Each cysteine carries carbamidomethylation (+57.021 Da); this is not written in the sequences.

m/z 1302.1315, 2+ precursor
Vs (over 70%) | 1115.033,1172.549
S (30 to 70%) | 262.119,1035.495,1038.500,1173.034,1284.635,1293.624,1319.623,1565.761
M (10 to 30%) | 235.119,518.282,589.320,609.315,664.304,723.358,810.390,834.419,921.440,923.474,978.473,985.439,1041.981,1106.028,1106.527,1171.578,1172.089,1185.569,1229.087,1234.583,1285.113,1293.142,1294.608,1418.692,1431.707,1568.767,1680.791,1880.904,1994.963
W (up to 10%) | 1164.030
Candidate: FNLPHNSLDFVFHGGSGSTAEEIK (99%)
Modified residues: none
Monoisotopic mass: 2602.2452 Da
Precursor error: +1.2 ppm
Share of listed intensity explained: 83%
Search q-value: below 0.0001
Measured neutral mass: 2602.248 Da
Order not shown by the fragments: F1-N2, P4-H5, G15-S16, G17-T19, E21-I23
Fragment ions:
518.282: y4
589.320: y5
834.419: y8
978.473: y10
1035.495: y11
1172.549: y12
1319.623: y13
1418.692: y14
1565.761: y15
1680.791: y16
1880.904: y18
1994.963: y19
1115.033: y21^2+
1171.578: y22^2+
262.119: b2
609.315: b5
723.358: b6
810.390: b7
923.474: b8
1038.500: b9
1185.569: b10
1284.635: b11
1431.707: b12
1568.767: b13
1229.087: b23^2+
1106.028: y21-H2O^2+
1106.527: y21-NH3^2+
1164.030: b22-NH3^2+
1293.624: precursor-NH3^2+
235.119: internal PH
664.304: internal PHNSLD
1172.089: y22^2+ 13C

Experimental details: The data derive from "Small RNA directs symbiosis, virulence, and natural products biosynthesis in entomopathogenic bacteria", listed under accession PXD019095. Species sampled: Photorhabdus laumondii. The protease here was trypsin. Instrument used: Q Exactive.